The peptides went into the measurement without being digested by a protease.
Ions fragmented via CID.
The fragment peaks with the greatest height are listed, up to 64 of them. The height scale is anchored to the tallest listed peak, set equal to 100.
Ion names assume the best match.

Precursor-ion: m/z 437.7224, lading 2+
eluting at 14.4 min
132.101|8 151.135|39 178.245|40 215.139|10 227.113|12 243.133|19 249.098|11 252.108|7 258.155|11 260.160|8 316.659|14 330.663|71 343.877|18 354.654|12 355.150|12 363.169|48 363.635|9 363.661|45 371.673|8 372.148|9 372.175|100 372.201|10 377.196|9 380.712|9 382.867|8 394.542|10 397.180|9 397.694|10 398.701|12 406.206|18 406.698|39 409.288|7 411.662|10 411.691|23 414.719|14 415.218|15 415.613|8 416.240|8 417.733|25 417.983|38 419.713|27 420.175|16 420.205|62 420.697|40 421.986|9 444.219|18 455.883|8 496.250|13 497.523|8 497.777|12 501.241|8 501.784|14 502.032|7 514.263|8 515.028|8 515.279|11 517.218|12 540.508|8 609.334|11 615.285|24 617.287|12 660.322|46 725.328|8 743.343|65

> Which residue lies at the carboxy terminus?
Leucine or isoleucine (L/I)

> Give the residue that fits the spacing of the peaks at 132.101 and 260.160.
The interval measures 128.059 and matches glutamine (Q), residue mass 128.059.

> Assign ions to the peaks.
y1 +L = 132.10, y2 +Q = 260.16, y6 = 617.29, b2 +TR = 258.16, b4 +AD = 444.22, b5 +G = 501.24, b6 +N = 615.29, b7 +Q = 743.34, b7^2 = 372.18, y2-NH3 = 243.13, b7-H2O = 725.33, b7-H2O^2 = 363.17, b7-NH3^2 = 363.66

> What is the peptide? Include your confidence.
TRADGNQL
Confidence: confident
Runners-up: none

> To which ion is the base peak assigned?
Ion b7^2 is the peak at m/z 372.175: the first 7 residues (TRADGNQ), charge 2+.

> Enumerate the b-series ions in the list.
b2, b4, b5, b6 and b7.

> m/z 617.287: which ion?
At m/z 617.287: y6, corresponding to the last 6 residues (ADGNQL), charge 1+.